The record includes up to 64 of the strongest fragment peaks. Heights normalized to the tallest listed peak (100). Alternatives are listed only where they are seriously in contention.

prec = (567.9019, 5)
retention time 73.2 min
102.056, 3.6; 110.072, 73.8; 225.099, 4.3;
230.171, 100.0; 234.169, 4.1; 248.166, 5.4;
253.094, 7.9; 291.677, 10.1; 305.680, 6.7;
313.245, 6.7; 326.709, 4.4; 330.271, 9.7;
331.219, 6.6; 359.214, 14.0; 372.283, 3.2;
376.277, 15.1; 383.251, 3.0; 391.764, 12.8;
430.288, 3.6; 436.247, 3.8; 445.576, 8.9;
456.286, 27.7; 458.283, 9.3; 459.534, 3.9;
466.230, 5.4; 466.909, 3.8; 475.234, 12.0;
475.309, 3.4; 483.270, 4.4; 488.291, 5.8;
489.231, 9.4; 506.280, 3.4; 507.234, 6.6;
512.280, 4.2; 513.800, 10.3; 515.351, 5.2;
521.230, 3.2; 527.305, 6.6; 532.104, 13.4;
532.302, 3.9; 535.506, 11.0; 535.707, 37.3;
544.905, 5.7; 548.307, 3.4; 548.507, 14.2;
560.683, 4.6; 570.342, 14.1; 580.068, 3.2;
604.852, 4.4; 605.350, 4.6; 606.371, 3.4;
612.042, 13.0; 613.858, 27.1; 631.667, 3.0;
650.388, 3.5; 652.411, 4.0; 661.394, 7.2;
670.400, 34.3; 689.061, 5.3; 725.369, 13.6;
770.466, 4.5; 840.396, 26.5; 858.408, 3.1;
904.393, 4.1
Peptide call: [TMT6plex]-EVS[Phospho]M[Oxidation]DDHK[TMT6plex]LSLDELHRK[TMT6plex] - 0.90 or [TMT6plex]-EVSM[Oxidation]DDHK[TMT6plex]LS[Phospho]LDELHRK[TMT6plex] - 0.05
Localization is not certain.
Modifications: a TMT 6/10/11-plex tag on the N-terminus, phosphorylation on S3, oxidation on M4, a TMT 6/10/11-plex tag on K8 and a TMT 6/10/11-plex tag on K17 | Formula: C110[13C]12H203N29[15N]3O40PS | Monoisotopic mass: 2834.4606 Da | Neutral mass: 2834.473 Da
Peak labels, taking the likeliest candidate: immonium E (102.056), immonium H (110.072), internal DH-28 (225.099), whole tag (230.171), internal DH (253.094), y3-17(2+) (326.709), a1 (331.219), b1 (359.214), y1 (376.277), y4-17(2+) (383.251), y4(2+) (391.764), a2 (430.288), y5(2+) (456.286), b2 (458.283), y6(2+) (513.800), y2-17 (515.351), b7-98(2+) (521.230), b3-98 (527.305), parent-98(5+) (548.307), y7(2+) (570.342), y8-18(2+) (604.852), y8-17(2+) (605.350), y11(3+) (612.042), y8(2+) (613.858), y12(3+) (650.388), y3-17 (652.411), y9-18(2+) (661.394), y9(2+) (670.400), b10-17(2+) (840.396), b6-98 (904.393)

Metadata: Organism: Mus musculus. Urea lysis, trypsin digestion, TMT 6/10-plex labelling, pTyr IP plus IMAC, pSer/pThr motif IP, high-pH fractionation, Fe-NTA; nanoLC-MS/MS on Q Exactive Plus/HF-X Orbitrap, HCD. Experimental condition: method: TMT labelled, phosphopeptide enrichment, LC-MS/MS. The proteins had been digested by trypsin. MS2 fragmentation method: HCD.